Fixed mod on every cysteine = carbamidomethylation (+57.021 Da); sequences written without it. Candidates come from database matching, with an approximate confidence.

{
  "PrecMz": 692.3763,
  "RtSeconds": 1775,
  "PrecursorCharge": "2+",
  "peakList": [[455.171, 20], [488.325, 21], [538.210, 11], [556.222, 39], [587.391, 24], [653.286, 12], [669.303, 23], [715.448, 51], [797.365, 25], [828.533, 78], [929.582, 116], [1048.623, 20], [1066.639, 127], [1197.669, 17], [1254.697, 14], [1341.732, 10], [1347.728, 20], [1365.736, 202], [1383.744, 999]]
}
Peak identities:
- y4, 488.325
- y5, 587.391
- y6, 715.448
- y7, 828.533
- y8, 929.582
- y9, 1066.639
- y10, 1197.669
- y11, 1254.697
- b4, 455.171
- b5, 556.222
- b6, 669.303
- b7, 797.365
- y9-H2O, 1048.623
- b5-H2O, 538.210
- precursor, 1383.744
First choice: [+42.0106]-SGMHTLQVTLVR
Confidence in the match: 0.99
Mods: acetylation on the N-terminus
Calculated mass: 1382.7340 Da
Backbone bonds with an ion: 8 of 11
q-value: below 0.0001
Source protein: Calmodulin protein (AM587_10016039, W2M7B4)
Position in protein: 2-13
Species: Phytophthora nicotianae

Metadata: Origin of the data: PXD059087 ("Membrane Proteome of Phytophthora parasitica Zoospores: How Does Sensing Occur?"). The sample material stems from Phytophthora nicotianae. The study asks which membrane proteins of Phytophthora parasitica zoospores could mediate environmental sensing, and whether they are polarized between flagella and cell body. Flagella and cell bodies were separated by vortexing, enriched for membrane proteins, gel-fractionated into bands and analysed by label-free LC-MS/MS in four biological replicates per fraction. Conditions of this sample: material: zoospore flagella membrane fraction; time: zoospore stage; medium: V8 liquid medium, then 2% water agar for 7 days, zoospores released in water; extract: membrane-enriched (Mem-PER), SDS-PAGE gel band in-gel tryptic digest. The proteins underwent trypsin digestion. Data were collected on timsTOF Pro.